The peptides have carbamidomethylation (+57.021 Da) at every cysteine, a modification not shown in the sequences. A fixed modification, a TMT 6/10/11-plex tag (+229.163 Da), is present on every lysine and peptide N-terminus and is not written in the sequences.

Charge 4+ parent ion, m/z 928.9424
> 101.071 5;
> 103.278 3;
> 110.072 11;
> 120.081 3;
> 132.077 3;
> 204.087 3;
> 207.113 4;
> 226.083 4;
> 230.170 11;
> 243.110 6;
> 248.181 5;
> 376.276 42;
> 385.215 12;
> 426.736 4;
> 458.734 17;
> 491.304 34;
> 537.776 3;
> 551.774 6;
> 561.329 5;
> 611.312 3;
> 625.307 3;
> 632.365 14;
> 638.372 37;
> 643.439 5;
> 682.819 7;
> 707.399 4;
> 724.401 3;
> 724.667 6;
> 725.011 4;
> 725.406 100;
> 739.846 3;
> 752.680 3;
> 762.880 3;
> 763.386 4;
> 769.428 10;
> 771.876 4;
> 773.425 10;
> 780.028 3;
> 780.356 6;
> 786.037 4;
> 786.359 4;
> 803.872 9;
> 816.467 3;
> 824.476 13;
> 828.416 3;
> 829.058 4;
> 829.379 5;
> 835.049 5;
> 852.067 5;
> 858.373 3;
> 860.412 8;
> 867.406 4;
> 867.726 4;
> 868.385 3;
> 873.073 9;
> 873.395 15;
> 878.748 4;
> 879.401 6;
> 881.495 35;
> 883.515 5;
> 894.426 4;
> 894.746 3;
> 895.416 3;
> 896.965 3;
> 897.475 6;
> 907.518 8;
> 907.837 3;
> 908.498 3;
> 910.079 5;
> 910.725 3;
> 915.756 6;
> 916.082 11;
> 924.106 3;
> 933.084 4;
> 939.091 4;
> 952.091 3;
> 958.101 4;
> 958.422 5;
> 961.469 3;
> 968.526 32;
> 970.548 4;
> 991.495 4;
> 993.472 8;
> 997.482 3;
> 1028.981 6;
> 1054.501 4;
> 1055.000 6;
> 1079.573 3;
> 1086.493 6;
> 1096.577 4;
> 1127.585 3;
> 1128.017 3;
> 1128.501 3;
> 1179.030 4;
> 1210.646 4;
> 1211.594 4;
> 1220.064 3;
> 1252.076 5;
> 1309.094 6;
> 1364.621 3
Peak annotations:
mz,ion
376.276,y1
491.304,y2
638.372,y3
725.406,y4
824.476,y5
881.495,y6
968.526,y7
1096.577,y8
1210.646,y9
997.482,y16^2
933.084,y22^3
561.329,b3
632.365,b4
769.428,b5
385.215,b5^2
458.734,b6^2
551.774,b7^2
625.307,b8^2
1364.621,b9
682.819,b9^2
739.846,b10^2
803.872,b11^2
860.412,b12^2
993.472,b14^2
1028.981,b15^2
1086.493,b16^2
724.667,b16^3
1252.076,b19^2
835.049,b19^3
1309.094,b20^2
873.073,b20^3
915.756,b21^3
707.399,y4-H2O
1079.573,y8-NH3
762.880,y12-NH3^2
1128.017,b17-H2O^2
1128.501,b17-NH3^2
1179.030,b18-NH3^2
243.110,internal NQ
101.071,imm(Q)
110.072,imm(H)
120.081,imm(F)
230.170,intact tag
763.386,y12-NH3^2 M+1
916.082,b21^3 M+1
First choice: MTVAHM[Oxidation]WFDNQIHEADTTENQSGVSFDK
Estimated confidence: very high, 99%
Modifications: oxidation on M6
Molecular formula: C155[13C]8H244N40[15N]2O53S2
Monoisotopic mass: 3711.7339 Da
Precursor error: +1.8 ppm
Bond coverage: 22 of 27
Observed mass: 3711.740 Da

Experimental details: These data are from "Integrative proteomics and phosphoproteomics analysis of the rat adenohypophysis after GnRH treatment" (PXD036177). Organism of origin: Rattus norvegicus. Sample details: material: adenohypophysis; multiplexed conditions: negative control and GnRH (gonadorelin) treated. Proteins were digested with trypsin. Recorded with HCD fragmentation (instrument: Q Exactive HF).